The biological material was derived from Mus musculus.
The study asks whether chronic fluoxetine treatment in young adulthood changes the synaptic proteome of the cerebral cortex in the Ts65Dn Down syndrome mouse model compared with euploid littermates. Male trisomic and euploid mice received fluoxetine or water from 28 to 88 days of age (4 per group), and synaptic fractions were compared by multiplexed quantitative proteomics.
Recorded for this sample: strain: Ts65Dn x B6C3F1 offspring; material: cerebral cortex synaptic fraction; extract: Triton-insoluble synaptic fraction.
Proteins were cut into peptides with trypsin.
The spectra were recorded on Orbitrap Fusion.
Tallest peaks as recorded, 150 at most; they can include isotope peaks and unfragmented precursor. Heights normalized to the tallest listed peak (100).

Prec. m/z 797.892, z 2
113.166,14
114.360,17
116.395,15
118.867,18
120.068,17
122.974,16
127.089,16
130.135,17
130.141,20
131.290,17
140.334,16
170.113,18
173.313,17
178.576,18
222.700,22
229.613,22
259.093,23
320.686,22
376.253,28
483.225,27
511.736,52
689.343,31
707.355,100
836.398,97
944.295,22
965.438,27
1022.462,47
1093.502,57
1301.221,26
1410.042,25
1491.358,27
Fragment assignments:
376.253	b1
707.355	b4
836.398	b5
965.438	b6
1022.462	b7
1093.502	b8
689.343	b4-H2O
259.093	int EE
130.135	tag reporter
130.141	tag reporter
Call: (+304.21)-ADSEEEGAVELAA
Confidence: firm
Lower-ranked matches: n/a
Formula: C60[13C]7H108N14[15N]2O28
Order not fixed by the main ion series: D2-E4, V9-A13